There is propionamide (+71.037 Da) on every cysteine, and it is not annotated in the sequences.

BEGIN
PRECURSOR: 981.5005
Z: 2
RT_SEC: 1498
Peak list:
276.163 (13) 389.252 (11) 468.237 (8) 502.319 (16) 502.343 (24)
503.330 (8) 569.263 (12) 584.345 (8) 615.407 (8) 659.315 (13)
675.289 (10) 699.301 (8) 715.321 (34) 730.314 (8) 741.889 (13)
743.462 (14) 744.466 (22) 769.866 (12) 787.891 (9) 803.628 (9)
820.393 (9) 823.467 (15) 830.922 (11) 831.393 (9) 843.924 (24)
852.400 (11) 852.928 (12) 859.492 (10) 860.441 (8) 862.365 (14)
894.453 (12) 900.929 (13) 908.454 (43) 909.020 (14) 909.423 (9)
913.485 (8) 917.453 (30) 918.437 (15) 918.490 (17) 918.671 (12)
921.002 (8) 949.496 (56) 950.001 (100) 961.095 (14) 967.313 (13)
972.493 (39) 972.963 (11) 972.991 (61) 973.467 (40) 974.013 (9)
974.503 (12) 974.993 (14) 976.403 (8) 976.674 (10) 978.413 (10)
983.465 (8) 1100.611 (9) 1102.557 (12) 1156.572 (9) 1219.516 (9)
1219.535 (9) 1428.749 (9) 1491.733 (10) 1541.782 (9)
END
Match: KVENEDM[+15.9949]NKDQILLEK
Confidence: confident, 99%
Modifications: oxidation on M7 | Formula: C82H140N22O31S | Calculated mass: 1960.9776 Da | Precursor mass error: +4.5 ppm | Share of listed intensity explained: 46% | Bond coverage: 10 of 15 | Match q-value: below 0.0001 | From protein: Septin-2 (SEPTIN2, Q15019) | Position in protein: 310-325 | Species: Homo sapiens | Measured neutral mass: 1960.986 Da | Order taken from the database: V2-N4, E5-D6, K9-D10
What each peak is: 502.319 = y4; 615.407 = y5; 715.321 = b6; 743.462 = y6; 843.924 = b14^2; 862.365 = b7; 908.454 = b15^2; 917.453 = y15^2; 949.496 = precursor-CH4SO^2; 950.001 = precursor-CH4SO^2 iso1; 972.493 = precursor-H2O^2; 972.991 = precursor-NH3^2; 976.403 = b8; 1100.611 = y9; 1219.535 = b10; 1491.733 = y12; 1541.782 = y13-CH4SO

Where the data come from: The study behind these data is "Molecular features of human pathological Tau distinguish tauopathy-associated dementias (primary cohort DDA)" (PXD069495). The specimen is from Homo sapiens. Sample conditions: material: cerebral cortex; clinical group: chronic traumatic encephalopathy; extract: sarkosyl-insoluble fraction. Digestion: trypsin. Spectra were acquired on timsTOF Pro.